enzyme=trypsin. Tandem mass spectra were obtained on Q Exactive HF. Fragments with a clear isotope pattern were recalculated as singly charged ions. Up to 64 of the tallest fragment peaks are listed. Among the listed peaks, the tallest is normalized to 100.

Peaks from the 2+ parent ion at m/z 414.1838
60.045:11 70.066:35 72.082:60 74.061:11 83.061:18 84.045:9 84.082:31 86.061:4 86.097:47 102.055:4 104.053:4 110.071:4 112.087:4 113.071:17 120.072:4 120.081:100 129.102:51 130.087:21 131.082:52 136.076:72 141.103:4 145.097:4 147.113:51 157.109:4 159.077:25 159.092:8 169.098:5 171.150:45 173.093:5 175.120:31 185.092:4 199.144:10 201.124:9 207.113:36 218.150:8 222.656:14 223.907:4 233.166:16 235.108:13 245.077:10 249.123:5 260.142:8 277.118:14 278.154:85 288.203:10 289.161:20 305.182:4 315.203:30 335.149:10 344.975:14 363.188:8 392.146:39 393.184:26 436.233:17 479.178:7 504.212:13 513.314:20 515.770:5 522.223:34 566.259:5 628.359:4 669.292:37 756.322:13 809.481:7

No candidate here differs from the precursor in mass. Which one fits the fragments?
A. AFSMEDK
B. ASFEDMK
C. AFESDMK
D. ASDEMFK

Answer: B
Matches (b and y ions) = 3 for A, 8 for B, 4 for C and 5 for D.

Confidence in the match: 99%
Fragment ions:
mz,ion
60.045,immonium S
84.045,immonium E-H2O
84.082,immonium K-NH3
102.055,immonium E
104.053,immonium M
120.081,immonium F
129.102,y1-H2O
130.087,y1-NH3
131.082,a2
147.113,y1
159.077,b2
260.142,y2-H2O
278.154,y2
335.149,y5++
392.146,internal-FED
393.184,y3
479.178,internal-SFED
504.212,y4-H2O
522.223,y4
669.292,y5
756.322,y6